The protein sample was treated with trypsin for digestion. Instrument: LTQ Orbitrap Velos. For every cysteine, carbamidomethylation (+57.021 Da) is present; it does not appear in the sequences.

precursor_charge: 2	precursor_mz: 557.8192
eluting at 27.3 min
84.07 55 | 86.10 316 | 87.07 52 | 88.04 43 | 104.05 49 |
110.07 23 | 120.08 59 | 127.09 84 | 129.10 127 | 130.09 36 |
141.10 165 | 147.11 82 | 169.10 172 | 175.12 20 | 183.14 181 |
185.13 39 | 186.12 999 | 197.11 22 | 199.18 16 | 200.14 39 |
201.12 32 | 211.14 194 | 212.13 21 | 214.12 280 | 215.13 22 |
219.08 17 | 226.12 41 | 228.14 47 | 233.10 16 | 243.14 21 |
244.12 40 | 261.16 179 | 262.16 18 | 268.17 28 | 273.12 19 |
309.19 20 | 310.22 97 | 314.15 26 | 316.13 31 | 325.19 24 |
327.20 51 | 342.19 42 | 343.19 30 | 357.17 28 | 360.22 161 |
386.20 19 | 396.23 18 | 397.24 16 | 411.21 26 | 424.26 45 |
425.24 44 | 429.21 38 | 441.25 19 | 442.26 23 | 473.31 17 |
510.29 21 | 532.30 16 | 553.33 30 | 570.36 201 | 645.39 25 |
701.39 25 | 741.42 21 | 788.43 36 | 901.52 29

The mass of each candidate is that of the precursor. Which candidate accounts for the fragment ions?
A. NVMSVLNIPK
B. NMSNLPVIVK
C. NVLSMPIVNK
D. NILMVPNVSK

NVLSMPIVNK, candidate C. Match counts for b and y ions: 3 for A, 1 for B, 10 for C and 1 for D.

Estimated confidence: 99%
Fragment assignments: y(1) 147.11; y(2) 261.16; y(3) 360.22; y(4) 473.31; y(5) 570.36; y(6) 701.39; y(7) 788.43; y(8) 901.52; b(2) 214.12; b(3) 327.20; y(1)-NH3 130.09; y(3)-NH3 343.19; y(5)-NH3 553.33; y(7)-NH3++ 386.20; b(3)-H2O 309.19; b(4)-H2O 396.23; a(2) 186.12; int LS 201.12; int PI 211.14; int SM 219.08; int SMP 316.13; int MPI 342.19; int PIVN 424.26; immonium L/I 86.10; immonium M 104.05